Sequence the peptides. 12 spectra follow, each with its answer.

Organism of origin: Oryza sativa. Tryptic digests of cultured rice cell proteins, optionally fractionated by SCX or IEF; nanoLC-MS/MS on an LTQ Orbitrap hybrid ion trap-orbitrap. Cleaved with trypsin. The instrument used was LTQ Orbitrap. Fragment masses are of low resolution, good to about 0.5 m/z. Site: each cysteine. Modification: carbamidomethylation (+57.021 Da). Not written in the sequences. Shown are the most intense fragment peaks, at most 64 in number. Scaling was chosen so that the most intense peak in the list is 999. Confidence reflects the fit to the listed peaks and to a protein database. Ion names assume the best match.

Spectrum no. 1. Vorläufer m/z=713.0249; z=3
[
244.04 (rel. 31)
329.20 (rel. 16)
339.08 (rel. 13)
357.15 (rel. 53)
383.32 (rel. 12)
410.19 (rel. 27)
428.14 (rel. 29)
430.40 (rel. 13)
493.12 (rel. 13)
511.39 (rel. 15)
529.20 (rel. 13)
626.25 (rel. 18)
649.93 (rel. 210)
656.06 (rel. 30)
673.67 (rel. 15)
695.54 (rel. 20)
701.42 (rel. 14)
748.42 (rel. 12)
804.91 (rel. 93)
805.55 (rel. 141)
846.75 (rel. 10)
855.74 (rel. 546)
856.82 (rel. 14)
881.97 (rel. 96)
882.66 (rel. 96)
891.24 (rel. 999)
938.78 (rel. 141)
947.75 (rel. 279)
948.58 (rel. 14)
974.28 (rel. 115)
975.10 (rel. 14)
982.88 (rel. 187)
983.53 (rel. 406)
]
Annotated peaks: [(804.91, "y13++"), (855.74, "y14++"), (891.24, "y15++"), (982.88, "y17++"), (357.15, "b4"), (428.14, "b5"), (529.20, "b6"), (881.97, "y15-H2O++"), (410.19, "b5-H2O"), (649.93, "y17-H2O+++ or y17-NH3+++"), (947.75, "y16++ or b17++"), (974.28, "y17-H2O++ or y17-NH3++")]
Sequence: TAALATPFNFDEVDSKWPK
Posterior probability: 90%
Molecular formula: C99H145N23O30
Protein's organism: Oryza sativa
Precursor neutral mass: 2136.053 Da
Order not shown by the fragments: T1-A2, A3-L4, P7-K19

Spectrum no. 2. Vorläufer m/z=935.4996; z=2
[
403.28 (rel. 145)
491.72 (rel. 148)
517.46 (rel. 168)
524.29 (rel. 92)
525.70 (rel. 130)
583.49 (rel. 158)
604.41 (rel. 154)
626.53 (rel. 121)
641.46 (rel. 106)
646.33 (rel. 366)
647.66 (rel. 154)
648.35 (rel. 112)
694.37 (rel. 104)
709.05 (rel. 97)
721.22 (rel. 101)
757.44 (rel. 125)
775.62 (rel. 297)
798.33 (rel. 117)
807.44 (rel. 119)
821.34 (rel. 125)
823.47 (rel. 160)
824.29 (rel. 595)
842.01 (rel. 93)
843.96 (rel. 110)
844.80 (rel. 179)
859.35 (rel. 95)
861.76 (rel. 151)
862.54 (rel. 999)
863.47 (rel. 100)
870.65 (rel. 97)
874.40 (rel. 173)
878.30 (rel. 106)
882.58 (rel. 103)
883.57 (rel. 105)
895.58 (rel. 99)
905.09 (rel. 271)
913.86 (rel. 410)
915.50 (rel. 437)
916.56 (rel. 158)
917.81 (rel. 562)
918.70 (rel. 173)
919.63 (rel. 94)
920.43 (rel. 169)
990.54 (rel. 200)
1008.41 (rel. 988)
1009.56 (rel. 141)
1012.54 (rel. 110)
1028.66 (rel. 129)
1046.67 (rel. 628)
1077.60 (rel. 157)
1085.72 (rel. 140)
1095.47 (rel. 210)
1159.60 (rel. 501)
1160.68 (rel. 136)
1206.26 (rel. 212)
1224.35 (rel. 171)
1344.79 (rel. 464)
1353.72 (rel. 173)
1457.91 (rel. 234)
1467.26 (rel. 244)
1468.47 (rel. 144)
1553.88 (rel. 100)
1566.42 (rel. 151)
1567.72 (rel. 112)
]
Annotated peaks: [(403.28, "y3"), (517.46, "y4"), (646.33, "y5"), (775.62, "y6"), (862.54, "y7"), (1046.67, "y9"), (1159.60, "y10"), (1344.79, "y12"), (1457.91, "y13"), (583.49, "b6"), (824.29, "b8"), (1008.41, "b10"), (1095.47, "b11"), (1353.72, "b13"), (757.44, "y6-H2O"), (1553.88, "y14-NH3"), (694.37, "b7-NH3"), (807.44, "b8-NH3"), (990.54, "b10-H2O"), (1077.60, "b11-H2O"), (863.47, "y7 isotope"), (1009.56, "b10 isotope"), (1160.68, "y10 isotope")]
Sequence: IADILGQLLASEENVER
Posterior probability: 99%
Molecular formula: C80H136N22O29
Protein's organism: Oryza sativa
Precursor neutral mass: 1868.985 Da
Order not shown by the fragments: I1-I4, L9-A10, V15-R17

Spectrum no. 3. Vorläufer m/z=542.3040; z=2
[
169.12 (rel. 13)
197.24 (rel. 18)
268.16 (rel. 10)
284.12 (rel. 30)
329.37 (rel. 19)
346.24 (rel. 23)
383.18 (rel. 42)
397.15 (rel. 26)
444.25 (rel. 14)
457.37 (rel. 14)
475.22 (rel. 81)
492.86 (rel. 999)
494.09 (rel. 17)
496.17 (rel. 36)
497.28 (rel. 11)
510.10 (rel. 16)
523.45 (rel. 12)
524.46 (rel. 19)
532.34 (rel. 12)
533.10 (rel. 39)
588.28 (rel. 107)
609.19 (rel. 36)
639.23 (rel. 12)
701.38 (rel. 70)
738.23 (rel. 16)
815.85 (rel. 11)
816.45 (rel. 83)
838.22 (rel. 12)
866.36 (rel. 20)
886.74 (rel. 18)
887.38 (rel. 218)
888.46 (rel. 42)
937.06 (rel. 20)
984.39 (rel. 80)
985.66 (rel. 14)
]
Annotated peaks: [(346.24, "y3"), (475.22, "y4"), (588.28, "y5"), (701.38, "y6"), (816.45, "y7"), (887.38, "y8"), (984.39, "y9"), (492.86, "y9++"), (383.18, "b4"), (496.17, "b5"), (609.19, "b6"), (533.10, "parent-H2O++"), (497.28, "b5 isotope"), (888.46, "y8 isotope")]
Sequence: VPADLLEQAK
Posterior probability: 99%
Molecular formula: C48H82N12O16
Protein's organism: Oryza sativa
Precursor neutral mass: 1082.593 Da
Order not shown by the fragments: Q8-K10

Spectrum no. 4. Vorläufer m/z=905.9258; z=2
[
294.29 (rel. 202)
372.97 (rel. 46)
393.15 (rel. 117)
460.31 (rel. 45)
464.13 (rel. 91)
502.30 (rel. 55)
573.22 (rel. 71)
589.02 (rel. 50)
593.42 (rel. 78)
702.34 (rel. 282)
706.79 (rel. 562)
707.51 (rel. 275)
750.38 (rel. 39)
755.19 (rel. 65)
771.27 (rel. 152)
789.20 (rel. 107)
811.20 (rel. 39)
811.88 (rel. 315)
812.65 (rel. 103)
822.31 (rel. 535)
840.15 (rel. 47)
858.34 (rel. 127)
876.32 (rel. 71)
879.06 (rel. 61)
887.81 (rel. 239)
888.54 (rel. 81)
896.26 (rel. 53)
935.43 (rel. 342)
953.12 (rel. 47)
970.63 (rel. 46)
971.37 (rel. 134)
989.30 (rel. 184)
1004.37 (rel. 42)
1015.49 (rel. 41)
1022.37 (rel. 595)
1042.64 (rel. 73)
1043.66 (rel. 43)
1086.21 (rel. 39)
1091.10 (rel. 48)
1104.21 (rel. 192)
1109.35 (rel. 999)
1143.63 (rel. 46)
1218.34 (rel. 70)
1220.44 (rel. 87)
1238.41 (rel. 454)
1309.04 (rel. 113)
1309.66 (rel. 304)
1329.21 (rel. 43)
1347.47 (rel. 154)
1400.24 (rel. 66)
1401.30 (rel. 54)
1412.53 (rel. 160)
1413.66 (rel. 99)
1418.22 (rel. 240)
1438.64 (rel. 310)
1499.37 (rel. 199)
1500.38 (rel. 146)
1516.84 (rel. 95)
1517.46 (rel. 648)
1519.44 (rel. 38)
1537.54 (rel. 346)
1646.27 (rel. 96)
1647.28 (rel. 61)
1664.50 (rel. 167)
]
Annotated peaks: [(294.29, "y2"), (393.15, "y3"), (464.13, "y4"), (593.42, "y5"), (707.51, "y6"), (822.31, "y7"), (935.43, "y8"), (1022.37, "y9"), (1109.35, "y10"), (1238.41, "y11"), (1309.66, "y12"), (1438.64, "y13"), (1537.54, "y14"), (372.97, "b3"), (502.30, "b4"), (573.22, "b5"), (702.34, "b6"), (789.20, "b7"), (876.32, "b8"), (989.30, "b9"), (1104.21, "b10"), (1218.34, "b11"), (1347.47, "b12"), (1418.22, "b13"), (1517.46, "b14"), (1664.50, "b15"), (1004.37, "y9-H2O"), (1220.44, "y11-H2O"), (771.27, "b7-H2O"), (858.34, "b8-H2O"), (971.37, "b9-H2O"), (1086.21, "b10-H2O"), (1499.37, "b14-H2O"), (1500.38, "b14-H2O isotope")]
Sequence: ICVEAESSLDNEAVFK
Posterior probability: 99%
Molecular formula: C77H123N19O29S
Protein's organism: Oryza sativa
Precursor neutral mass: 1809.837 Da
Order not shown by the fragments: I1-C2

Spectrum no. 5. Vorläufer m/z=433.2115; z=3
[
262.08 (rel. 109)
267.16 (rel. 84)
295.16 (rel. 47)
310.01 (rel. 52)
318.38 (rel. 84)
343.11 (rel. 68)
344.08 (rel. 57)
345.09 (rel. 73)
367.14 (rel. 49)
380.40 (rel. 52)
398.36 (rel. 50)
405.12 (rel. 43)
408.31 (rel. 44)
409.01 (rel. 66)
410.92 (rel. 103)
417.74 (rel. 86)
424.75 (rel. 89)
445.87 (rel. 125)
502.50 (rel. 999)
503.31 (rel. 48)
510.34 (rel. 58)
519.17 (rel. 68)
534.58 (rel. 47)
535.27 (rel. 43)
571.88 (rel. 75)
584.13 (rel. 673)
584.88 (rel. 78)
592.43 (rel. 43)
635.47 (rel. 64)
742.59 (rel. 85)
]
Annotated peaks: [(262.08, "y2"), (445.87, "y7++"), (502.50, "y8++"), (584.13, "y9++"), (295.16, "b2"), (408.31, "b3"), (267.16, "a2 or y4++")]
Sequence: MYIDEIRDSR
Posterior probability: 99%
Molecular formula: C54H88N16O19S
Precursor neutral mass: 1296.613 Da
Order not shown by the fragments: D4-D8, S9-R10

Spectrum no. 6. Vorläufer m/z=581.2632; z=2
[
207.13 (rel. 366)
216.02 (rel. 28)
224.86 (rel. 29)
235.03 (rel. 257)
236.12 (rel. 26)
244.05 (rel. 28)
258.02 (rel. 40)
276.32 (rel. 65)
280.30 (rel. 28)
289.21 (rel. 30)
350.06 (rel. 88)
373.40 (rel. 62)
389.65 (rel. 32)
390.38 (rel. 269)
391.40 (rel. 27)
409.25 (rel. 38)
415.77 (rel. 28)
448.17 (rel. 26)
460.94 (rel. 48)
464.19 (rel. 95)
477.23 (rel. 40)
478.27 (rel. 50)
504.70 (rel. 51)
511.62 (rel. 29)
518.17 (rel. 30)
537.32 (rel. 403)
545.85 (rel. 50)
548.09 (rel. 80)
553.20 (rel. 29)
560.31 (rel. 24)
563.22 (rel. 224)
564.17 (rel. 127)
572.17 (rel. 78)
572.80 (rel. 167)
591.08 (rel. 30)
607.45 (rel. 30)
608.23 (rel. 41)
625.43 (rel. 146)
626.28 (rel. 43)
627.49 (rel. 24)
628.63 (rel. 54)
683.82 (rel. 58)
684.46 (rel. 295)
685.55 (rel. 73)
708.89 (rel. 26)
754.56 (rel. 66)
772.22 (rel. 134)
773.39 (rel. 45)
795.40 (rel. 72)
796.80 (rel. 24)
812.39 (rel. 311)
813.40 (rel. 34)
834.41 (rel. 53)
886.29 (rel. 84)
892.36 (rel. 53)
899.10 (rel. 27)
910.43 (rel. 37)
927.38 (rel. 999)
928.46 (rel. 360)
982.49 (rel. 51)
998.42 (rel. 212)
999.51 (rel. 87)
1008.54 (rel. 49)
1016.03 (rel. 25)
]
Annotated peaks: [(276.32, "y2"), (390.38, "y3"), (537.32, "y4"), (684.46, "y5"), (812.39, "y6"), (927.38, "y7"), (464.19, "y7++"), (998.42, "y8"), (235.03, "b2"), (350.06, "b3"), (478.27, "b4"), (625.43, "b5"), (772.22, "b6"), (886.29, "b7"), (795.40, "y6-NH3"), (910.43, "y7-NH3"), (608.23, "b5-NH3"), (207.13, "a2"), (391.40, "y3 isotope"), (626.28, "b5 isotope"), (685.55, "y5 isotope"), (773.39, "b6 isotope"), (813.40, "y6 isotope"), (928.46, "y7 isotope"), (999.51, "y8 isotope")]
Sequence: YADQFFNEK
Posterior probability: 99%
Molecular formula: C54H72N12O17
Precursor neutral mass: 1160.512 Da
Order not shown by the fragments: E8-K9

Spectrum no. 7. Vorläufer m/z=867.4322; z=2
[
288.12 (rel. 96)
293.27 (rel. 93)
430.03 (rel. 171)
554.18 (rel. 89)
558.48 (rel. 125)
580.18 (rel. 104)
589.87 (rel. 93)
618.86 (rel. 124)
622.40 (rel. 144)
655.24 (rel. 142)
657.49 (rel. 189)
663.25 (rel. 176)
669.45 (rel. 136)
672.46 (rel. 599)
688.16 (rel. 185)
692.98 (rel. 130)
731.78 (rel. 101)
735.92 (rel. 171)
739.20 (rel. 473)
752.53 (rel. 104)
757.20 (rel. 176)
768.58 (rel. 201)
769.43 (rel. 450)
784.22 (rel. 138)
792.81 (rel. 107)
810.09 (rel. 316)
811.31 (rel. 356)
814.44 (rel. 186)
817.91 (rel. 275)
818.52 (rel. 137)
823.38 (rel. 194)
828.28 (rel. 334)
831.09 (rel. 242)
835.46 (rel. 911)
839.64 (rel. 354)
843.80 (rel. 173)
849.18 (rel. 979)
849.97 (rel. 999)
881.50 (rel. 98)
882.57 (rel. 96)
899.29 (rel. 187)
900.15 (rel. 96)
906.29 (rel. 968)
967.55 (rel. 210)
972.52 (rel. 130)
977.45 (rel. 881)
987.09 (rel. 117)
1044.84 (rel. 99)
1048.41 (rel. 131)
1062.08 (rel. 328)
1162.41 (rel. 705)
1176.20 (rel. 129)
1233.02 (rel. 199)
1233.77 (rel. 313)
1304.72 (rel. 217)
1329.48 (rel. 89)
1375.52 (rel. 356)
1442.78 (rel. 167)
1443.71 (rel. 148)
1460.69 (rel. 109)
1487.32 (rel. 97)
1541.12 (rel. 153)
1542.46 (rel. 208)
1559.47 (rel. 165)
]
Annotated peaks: [(558.48, "y5"), (672.46, "y6"), (835.46, "y7"), (906.29, "y8"), (977.45, "y9"), (1048.41, "y10"), (1162.41, "y11"), (1233.77, "y12"), (1304.72, "y13"), (1375.52, "y14"), (752.53, "y16++"), (288.12, "b3"), (430.03, "b5"), (757.20, "b9"), (828.28, "b10"), (899.29, "b11"), (1460.69, "b16"), (655.24, "y6-NH3"), (554.18, "b7-H2O"), (739.20, "b9-H2O"), (811.31, "b10-NH3"), (881.50, "b11-H2O"), (1329.48, "b15-H2O"), (900.15, "b11 isotope")]
Sequence: ETGAAAANAAAYNGNLVR
Posterior probability: 99%
Molecular formula: C72H116N24O26
Precursor neutral mass: 1732.850 Da
Order not shown by the fragments: E1-T2, G14-L16, V17-R18

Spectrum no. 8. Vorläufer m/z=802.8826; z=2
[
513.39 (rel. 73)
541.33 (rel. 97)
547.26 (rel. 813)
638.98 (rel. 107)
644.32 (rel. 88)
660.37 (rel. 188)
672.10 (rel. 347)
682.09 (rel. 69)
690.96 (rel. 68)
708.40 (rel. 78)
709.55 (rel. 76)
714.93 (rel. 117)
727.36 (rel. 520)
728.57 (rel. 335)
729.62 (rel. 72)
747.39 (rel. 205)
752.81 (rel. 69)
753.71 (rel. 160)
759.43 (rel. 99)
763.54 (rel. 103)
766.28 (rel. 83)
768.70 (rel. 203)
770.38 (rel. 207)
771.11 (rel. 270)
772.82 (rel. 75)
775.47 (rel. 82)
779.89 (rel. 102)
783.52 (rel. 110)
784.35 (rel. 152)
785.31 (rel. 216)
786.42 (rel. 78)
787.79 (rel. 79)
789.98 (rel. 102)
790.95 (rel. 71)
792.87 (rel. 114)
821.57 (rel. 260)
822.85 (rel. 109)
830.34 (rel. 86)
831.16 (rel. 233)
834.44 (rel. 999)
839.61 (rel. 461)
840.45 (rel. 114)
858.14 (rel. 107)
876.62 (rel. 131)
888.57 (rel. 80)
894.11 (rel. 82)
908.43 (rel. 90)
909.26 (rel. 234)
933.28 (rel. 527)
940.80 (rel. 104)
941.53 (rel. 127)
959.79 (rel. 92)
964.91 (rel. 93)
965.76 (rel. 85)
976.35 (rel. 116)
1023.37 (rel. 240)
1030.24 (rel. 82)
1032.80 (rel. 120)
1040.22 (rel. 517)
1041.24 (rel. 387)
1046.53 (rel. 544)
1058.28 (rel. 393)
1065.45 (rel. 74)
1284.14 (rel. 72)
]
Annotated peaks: [(547.26, "y5"), (660.37, "y6"), (747.39, "y7"), (834.44, "y8"), (933.28, "y9"), (1046.53, "y10"), (672.10, "b6"), (1058.28, "b10"), (644.32, "a6")]
Sequence: NDDDVIVSSLPESSK
Posterior probability: 99%
Molecular formula: C66H109N17O29
Precursor neutral mass: 1603.751 Da
Order not shown by the fragments: N1-V5, P11-K15

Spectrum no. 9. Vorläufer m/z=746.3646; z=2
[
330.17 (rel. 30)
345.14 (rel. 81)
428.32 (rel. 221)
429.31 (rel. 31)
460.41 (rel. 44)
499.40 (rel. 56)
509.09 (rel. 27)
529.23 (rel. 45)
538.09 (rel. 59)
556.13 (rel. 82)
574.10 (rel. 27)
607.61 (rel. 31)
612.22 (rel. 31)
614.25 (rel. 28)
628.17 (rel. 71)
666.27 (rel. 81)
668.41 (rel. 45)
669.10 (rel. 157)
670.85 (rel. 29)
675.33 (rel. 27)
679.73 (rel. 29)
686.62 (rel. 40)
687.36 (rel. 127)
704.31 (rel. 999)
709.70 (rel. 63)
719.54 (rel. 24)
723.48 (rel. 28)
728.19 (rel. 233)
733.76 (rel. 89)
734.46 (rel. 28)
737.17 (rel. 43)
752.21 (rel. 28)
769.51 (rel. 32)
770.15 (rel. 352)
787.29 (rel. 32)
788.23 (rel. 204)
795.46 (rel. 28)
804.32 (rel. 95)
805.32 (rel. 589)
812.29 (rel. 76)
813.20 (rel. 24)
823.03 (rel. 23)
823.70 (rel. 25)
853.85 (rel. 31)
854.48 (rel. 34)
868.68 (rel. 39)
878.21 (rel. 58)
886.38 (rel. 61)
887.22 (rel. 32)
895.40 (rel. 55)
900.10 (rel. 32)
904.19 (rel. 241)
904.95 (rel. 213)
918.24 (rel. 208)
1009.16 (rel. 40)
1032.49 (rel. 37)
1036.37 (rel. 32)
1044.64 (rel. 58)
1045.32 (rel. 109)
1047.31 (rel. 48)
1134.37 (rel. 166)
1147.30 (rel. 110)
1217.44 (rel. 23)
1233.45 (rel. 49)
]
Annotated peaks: [(345.14, "y3"), (704.31, "y6"), (805.32, "y7"), (918.24, "y8"), (1047.31, "y9"), (1134.37, "y10"), (1233.45, "y11"), (574.10, "b5"), (687.36, "b6"), (788.23, "b7"), (1032.49, "b9"), (1147.30, "b10"), (787.29, "y7-H2O"), (556.13, "b5-H2O"), (669.10, "b6-H2O"), (770.15, "b7-H2O"), (330.17, "a3")]
Sequence: EEVSELTPFDPTK
Posterior probability: 99%
Molecular formula: C66H102N14O25
Precursor neutral mass: 1490.715 Da
Order not shown by the fragments: P8-F9, P11-K13

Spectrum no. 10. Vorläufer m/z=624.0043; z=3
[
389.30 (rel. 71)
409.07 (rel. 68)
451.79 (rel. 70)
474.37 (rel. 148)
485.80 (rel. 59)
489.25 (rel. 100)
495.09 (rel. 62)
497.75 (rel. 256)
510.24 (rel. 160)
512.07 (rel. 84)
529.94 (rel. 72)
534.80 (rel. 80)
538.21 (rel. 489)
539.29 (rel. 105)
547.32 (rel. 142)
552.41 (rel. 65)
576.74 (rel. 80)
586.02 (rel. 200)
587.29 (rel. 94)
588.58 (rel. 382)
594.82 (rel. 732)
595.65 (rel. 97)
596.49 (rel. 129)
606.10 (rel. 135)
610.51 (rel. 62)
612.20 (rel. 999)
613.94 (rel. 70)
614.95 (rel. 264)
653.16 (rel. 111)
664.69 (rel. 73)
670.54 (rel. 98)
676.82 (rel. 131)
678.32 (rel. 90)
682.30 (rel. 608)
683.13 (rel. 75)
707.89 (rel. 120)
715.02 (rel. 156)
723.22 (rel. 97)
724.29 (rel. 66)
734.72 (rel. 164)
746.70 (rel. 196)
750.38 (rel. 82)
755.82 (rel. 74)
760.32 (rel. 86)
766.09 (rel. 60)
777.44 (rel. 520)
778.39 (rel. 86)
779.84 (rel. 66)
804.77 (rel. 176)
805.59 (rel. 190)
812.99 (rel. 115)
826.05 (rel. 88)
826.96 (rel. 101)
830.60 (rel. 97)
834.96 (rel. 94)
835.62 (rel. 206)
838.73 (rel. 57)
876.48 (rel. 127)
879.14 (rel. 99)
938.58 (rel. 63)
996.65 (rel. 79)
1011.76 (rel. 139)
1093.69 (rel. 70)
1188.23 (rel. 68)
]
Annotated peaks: [(678.32, "y6"), (777.44, "y7"), (389.30, "y7++"), (876.48, "y8"), (594.82, "y11++"), (682.30, "b8"), (497.75, "b11++"), (1093.69, "b12"), (547.32, "b12++"), (676.82, "b14++"), (755.82, "b16++"), (805.59, "b17++"), (760.32, "y7-NH3"), (552.41, "b7-NH3"), (683.13, "b8 isotope"), (778.39, "y7 isotope")]
Sequence: QAALGAGIPNTVVCSAVNK
Posterior probability: 99%
Molecular formula: C79H136N24O26S
Precursor neutral mass: 1868.991 Da
Order not shown by the fragments: Q1-I8, P9-T11, S15-A16, N18-K19

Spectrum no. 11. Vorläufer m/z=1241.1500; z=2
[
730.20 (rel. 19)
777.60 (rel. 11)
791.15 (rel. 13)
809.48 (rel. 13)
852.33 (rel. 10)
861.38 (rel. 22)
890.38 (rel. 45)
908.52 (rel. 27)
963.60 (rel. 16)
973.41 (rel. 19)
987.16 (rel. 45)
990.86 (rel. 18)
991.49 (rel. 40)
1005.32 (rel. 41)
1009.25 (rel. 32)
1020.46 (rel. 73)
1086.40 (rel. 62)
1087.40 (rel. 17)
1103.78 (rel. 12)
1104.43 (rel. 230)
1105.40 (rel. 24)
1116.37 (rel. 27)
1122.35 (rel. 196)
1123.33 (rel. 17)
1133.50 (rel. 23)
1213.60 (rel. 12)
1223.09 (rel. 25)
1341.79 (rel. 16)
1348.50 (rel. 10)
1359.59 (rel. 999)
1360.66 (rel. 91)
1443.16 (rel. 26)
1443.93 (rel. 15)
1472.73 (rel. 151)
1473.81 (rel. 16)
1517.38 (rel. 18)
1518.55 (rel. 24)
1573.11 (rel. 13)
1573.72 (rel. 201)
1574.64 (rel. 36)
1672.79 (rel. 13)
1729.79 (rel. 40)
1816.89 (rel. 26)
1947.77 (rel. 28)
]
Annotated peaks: [(1020.46, "y9"), (1133.50, "y10"), (1359.59, "y12"), (1472.73, "y13"), (1573.72, "y14"), (1729.79, "y16"), (1816.89, "y17"), (1947.77, "y18"), (908.52, "b9"), (1009.25, "b10"), (1122.35, "b11"), (1518.55, "b15"), (1116.37, "y10-NH3"), (890.38, "b9-H2O"), (991.49, "b10-H2O"), (1104.43, "b11-H2O"), (1105.40, "b11-H2O isotope"), (1123.33, "b11 isotope"), (1360.66, "y12 isotope"), (1473.81, "y13 isotope"), (1574.64, "y14 isotope")]
Sequence: YASLVMSGVTLPELGYTQEVVPK
Posterior probability: 90%
Molecular formula: C113H181N25O35S
Precursor neutral mass: 2480.285 Da
Order not shown by the fragments: Y1-V5, G8-V9, P12-E13, Y16-K23

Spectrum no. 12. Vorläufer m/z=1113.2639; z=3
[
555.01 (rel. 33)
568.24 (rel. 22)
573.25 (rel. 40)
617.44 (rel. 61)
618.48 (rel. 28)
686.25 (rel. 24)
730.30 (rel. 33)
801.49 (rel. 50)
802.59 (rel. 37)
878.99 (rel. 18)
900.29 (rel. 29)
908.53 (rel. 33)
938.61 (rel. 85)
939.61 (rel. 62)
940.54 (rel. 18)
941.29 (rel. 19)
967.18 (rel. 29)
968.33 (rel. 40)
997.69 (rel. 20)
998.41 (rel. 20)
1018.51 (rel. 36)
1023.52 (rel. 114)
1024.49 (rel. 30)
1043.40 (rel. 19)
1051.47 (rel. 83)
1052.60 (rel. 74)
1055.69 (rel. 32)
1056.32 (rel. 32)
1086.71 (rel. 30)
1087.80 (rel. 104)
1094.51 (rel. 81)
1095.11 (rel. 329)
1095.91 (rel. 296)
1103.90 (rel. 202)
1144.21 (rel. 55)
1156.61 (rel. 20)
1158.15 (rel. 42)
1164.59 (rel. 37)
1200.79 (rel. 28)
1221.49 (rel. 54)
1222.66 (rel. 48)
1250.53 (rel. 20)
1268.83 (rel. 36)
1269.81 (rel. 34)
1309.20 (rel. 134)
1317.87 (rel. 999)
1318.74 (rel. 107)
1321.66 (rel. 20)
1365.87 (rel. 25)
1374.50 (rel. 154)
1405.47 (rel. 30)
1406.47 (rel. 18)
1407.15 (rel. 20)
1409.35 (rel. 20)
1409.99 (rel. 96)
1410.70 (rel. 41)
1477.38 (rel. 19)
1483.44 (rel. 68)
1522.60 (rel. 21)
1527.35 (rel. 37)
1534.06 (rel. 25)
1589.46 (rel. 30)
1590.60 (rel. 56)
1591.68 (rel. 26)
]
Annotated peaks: [(1023.52, "y10"), (1087.80, "y20++"), (1144.21, "y21++"), (1200.79, "y22++"), (1317.87, "y24++"), (1374.50, "y25++"), (1409.99, "y26++"), (1483.44, "y27++"), (801.49, "b8"), (938.61, "b9"), (1051.47, "b10"), (1164.59, "b11"), (1094.51, "b20++"), (1158.15, "b21++"), (1534.06, "b29++"), (573.25, "b6-H2O"), (939.61, "b9 isotope"), (1024.49, "y10 isotope")]
Sequence: TALSFALPHILGWDQALTNHQPSPSPASKPR
Posterior probability: 99%
Molecular formula: C151H233N43O43
Protein's organism: Oryza sativa
Precursor neutral mass: 3336.770 Da
Order not shown by the fragments: T1-S4, G12-H20, P22-K29, P30-R31